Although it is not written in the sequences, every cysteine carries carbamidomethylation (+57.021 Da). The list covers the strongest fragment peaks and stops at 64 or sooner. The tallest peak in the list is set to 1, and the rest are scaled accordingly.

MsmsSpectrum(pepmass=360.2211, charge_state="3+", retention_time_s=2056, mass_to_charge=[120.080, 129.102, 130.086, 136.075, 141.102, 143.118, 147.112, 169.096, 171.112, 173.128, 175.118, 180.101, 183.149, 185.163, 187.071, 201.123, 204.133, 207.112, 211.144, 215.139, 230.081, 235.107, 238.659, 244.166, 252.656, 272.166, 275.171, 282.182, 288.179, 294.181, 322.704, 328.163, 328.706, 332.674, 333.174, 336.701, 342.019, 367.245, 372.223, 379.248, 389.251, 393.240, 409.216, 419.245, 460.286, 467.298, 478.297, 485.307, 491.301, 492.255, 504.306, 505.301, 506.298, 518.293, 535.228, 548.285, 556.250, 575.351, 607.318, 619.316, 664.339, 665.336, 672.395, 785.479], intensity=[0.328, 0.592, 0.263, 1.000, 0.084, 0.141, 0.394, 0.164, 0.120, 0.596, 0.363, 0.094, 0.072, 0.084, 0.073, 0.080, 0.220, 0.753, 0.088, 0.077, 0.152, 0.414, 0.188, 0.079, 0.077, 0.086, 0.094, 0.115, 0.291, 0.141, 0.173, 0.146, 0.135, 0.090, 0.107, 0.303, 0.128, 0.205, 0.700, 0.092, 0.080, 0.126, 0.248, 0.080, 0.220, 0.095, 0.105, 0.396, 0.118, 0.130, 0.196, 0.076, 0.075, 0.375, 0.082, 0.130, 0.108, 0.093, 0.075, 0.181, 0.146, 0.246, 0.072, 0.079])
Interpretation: KMGGIKGLFK, probability 0.70; else another sequence or form, probability 0.30
Marked peaks:
immonium F 120.080
y1-H2O 129.102
y1-NH3 130.086
y1 147.112
y3++ 204.133
y5-NH3++ 288.179
y2 294.181
b7++ 336.701
b8++ 393.240
y5-NH3 575.351
b7 672.395
b8 785.479

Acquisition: The sample was sourced from Cricetulus griseus. Recorded for this sample: strain: CHO-K1 (monoclonal antibody producing); material: cells; medium: SFM-II; treatment: temperature shift to 31 °C. Cleavage enzyme: trypsin. Precursors were fragmented using HCD; instrument: Orbitrap Eclipse.